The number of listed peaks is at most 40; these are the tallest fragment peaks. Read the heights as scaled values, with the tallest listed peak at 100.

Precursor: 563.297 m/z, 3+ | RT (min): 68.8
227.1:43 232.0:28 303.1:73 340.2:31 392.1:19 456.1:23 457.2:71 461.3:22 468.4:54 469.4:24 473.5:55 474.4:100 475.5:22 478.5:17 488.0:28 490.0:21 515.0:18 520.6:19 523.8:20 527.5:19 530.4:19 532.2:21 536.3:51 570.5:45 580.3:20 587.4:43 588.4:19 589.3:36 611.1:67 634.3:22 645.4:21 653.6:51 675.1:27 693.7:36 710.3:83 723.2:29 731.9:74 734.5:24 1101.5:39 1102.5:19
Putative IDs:
1) LLIQNQDEM[Oxidation]IK[Carbamyl]AGR: 90%
Elemental formula: C70H122N22O24S; Theoretical neutral mass: 1686.8723 Da; Explained intensity: 54%; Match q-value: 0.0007; Neutral mass: 1686.869 Da
Ions assigned: {"227.1": "b2", "232.0": "y2", "303.1": "y3", "340.2": "b3", "456.1": "y4-18", "468.4": "b4", "474.4": "y4", "475.5": "y4 M+1", "488.0": "y12(3+)", "490.0": "y8(2+)", "587.4": "y5", "588.4": "y5 M+1", "611.1": "y10(2+)", "675.1": "y11(2+)", "693.7": "b11(2+)", "710.3": "b6", "734.5": "y6", "1101.5": "b9", "1102.5": "b9 M+1"}

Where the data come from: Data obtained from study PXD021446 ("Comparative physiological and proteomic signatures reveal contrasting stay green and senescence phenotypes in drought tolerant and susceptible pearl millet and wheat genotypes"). Species listed for the study: Triticum aestivum and [Pennisetum] glaucum subsp. monodii. Sample details: extract: total protein, SDS-PAGE pre-fractionated, in-gel tryptic digest. Protease: trypsin. Note that the data were acquired on LTQ Orbitrap Elite with CID fragmentation. The fragment scans are low resolution (about ±0.5 m/z).